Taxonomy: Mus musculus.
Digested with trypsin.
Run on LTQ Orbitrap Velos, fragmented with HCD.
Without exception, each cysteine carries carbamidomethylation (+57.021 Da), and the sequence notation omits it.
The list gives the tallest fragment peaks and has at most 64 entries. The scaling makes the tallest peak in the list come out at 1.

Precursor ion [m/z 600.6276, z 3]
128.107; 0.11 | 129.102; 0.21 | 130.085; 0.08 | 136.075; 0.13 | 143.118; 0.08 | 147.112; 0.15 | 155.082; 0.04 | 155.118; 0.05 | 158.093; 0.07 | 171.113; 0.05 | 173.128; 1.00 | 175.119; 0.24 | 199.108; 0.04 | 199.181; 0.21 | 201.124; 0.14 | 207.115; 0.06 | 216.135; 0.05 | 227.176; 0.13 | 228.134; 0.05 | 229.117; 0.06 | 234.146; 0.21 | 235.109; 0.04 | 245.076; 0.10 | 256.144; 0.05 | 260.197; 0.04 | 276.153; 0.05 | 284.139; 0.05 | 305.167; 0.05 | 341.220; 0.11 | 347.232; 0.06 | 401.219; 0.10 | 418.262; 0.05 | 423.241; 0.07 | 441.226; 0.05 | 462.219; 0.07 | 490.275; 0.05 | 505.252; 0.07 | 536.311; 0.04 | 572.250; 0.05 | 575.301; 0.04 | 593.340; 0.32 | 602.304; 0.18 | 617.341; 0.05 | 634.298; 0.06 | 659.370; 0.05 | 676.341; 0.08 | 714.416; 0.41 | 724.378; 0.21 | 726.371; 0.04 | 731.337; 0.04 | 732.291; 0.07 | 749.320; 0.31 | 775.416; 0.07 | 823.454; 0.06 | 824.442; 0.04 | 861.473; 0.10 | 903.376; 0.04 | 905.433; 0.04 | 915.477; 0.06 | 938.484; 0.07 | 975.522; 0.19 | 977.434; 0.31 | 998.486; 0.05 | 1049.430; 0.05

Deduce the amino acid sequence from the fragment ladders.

Precursor m/z 600.6276, charge 3+, neutral mass 1798.861 Da.

y fragments, read from the C-terminus, starting with one water and one proton (19.018):
y1 175.119: +156.101 = R
y3 423.241: +248.122 = tentatively F + T, order unknown
y4 536.311: +113.070 = L/I
y5 593.340: +57.029 = G
y6 724.378: +131.038 = M
y7 823.454: +99.076 = V
y8 938.484: +115.030 = D
MH+ exceeds the last y ion by 861.38, corresponding to a gap that this step does not resolve

b series | from N-terminus | start H+ (1.007):
b? 505.252: +504.245 = a gap that this step does not resolve
b? 634.298: +129.046 = E
b? 749.320: +115.022 = D
b? 977.434: +228.114 = tentatively D + L/I, or E + V, order unknown

Given the precursor mass, the b ion at 749.320 and the y ion at 938.484 break bonds that are 113.07 apart: L/I

That gives (504.245 Da)EDLDVMGL(248.122 Da)R; these steps do not settle the rest. L stands for leucine or isoleucine, which have the same mass.

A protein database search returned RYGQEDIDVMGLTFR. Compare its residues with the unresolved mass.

- RYGQ: calculated 504.244, observed 504.245
- TF: calculated 248.116, observed 248.122
Total: 1798.867 Da calculated, 1798.861 Da from the precursor.

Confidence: 99%
Identified fragments: 136.075: imm. Y | 158.093: y1-17 | 175.119: y1 | 401.219: internal VMGL | 423.241: y3 | 505.252: b4 | 536.311: y4 | 593.340: y5 | 634.298: b5 | 724.378: y6 | 731.337: b13-17^2 | 732.291: b6-17 | 749.320: b6 | 823.454: y7 | 938.484: y8 | 977.434: b8